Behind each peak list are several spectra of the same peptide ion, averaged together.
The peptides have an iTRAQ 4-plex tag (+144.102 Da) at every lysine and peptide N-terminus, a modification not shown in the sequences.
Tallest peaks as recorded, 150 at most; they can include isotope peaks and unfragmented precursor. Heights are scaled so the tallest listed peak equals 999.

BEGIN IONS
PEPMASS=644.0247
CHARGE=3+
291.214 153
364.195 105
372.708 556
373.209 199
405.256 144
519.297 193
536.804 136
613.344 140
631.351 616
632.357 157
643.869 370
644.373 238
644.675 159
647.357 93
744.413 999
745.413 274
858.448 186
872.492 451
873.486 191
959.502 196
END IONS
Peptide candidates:
#1 TNLSALQVTNPQNNK - near certain
PTMs: only the fixed ones
Chemical formula: C76[13C]6H140N24[15N]2O27
Matched intensity: 61%
Backbone bonds with an ion: 9 of 14
Residues the ladder does not order: T1-A5, L6-Q7
Fragment assignments: y1 291.214; y2 405.256; y3 519.297; y4 647.357; y5²⁺ 372.708; y6 858.448; y7 959.502; b5 631.351; b7 872.492; y5-NH3²⁺ 364.195; b5-H2O 613.344; y5²⁺ 13C 373.209; b5 13C 632.357; b7 13C 873.486

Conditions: The analysed material came from Plasmodium falciparum. The fragments were produced by HCD.